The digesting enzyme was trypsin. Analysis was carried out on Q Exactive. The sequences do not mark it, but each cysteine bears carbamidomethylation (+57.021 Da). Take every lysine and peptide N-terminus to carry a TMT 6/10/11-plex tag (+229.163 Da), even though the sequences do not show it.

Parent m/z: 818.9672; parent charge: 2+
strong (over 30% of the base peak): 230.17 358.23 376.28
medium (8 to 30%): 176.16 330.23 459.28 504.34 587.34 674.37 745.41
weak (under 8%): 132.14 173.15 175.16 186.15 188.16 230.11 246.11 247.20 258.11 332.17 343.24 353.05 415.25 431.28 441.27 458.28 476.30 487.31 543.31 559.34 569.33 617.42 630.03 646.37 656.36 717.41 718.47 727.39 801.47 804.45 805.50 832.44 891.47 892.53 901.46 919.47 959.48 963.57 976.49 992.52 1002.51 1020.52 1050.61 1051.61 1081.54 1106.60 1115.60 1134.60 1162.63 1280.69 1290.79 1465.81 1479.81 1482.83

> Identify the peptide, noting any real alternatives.
  QTQSASSTLQK | 99%

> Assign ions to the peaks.
y1 +K (376.28) | y2 +Q (504.34) | y3 +L (617.42) | y4 +T (718.47) | y5 +S (805.50) | y6 +S (892.53) | y7 +A (963.57) | y8 +S (1050.61) | b1 +Q (358.23) | b2 +T (459.28) | b3 +Q (587.34) | b4 +S (674.37) | b5 +A (745.41) | b6 +S (832.44) | b7 +S (919.47) | b8 +T (1020.52) | y2-NH3 (487.31) | b2-H2O (441.27) | b3-H2O (569.33) | b4-H2O (656.36) | b5-H2O (727.39) | b7-H2O (901.46) | b8-H2O (1002.51) | b9-H2O (1115.60) | a1 (330.23) | a2 (431.28) | a3 (559.34) | a4 (646.37) | a5 (717.41) | a7 (891.47) | a8 (992.52) | int. TQ (230.11) | int. SAS (246.11) | intact tag (230.17)

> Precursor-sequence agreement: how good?
The calculated value is m/z 818.9671, and the resulting error is +0.1 ppm.

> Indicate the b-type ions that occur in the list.
b1, b2, b3, b4, b5, b6, b7 and b8.